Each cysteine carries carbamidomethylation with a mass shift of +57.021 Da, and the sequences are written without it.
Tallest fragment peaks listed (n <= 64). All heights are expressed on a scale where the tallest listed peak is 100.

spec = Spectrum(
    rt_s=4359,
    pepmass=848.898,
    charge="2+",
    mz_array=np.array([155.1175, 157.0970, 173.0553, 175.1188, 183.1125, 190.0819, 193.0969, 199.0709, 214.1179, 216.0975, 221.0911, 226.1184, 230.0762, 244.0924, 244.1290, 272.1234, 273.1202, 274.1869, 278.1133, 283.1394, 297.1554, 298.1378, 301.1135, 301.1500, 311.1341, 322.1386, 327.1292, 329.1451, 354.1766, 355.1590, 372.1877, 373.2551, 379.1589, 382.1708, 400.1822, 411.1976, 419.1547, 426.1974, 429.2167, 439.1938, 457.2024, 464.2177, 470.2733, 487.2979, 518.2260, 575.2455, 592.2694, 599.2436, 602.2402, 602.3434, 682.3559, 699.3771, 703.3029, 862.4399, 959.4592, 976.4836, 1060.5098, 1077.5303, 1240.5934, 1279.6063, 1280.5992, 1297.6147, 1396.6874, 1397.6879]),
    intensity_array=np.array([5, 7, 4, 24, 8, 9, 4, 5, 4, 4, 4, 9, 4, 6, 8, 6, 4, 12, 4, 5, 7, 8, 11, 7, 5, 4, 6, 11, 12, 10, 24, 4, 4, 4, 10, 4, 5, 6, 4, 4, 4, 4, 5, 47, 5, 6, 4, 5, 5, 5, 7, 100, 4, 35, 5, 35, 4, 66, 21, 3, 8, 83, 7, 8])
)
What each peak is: 699.3771 is y6, 1297.6147 is y11, 1077.5303 is y9, 487.2979 is y4, 862.4399 is y7, 976.4836 is y8, 372.1877 is a5, 175.1188 is y1, 1240.5934 is y10, 274.1869 is y2, 329.1451 is int. DNV, 301.1135 is b4, 400.1822 is b5, 1280.5992 is y11-NH3, 1397.6879 is y12 isotope, 1396.6874 is y12, 682.3559 is y6-NH3, 157.0970 is int. GV, 272.1234 is int. N[+0.9840]GV, 244.0924 is b3, 426.1974 is int. PDNV, 327.1292 is int. PDN, 959.4592 is y8-NH3, 470.2733 is y4-NH3, 193.0969 is int. GY-CO, 373.2551 is y3, 1060.5098 is y9-NH3, 230.0762 is int. DN, 173.0553 is int. N[+0.9840]G, 216.0975 is a3, 322.1386 is int. GYT, 382.1708 is b5-H2O, 214.1179 is int. NV, 439.1938 is b6-H2O, 273.1202 is a4, 221.0911 is int. GY, 379.1589 is int. YTN, 703.3029 is b8-H2O, 457.2024 is b6, 278.1133 is int. NY, 1279.6063 is y11-H2O
Candidate: GAN[+0.9840]GVGYTNYPDNVVR, probability 95%
Modified residues: deamidation on N3
Elemental formula: C73H109N21O26
Backbone bonds with an ion: 12 of 15
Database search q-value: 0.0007
Species: Ruegeria pomeroyi

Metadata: The study covers Alteromonas macleodii and Ruegeria pomeroyi DSS-3. The sample: strain: DSS-3; material: cells; medium: acetate. The enzyme used for digestion was trypsin. Mass spectrometer: Orbitrap Fusion.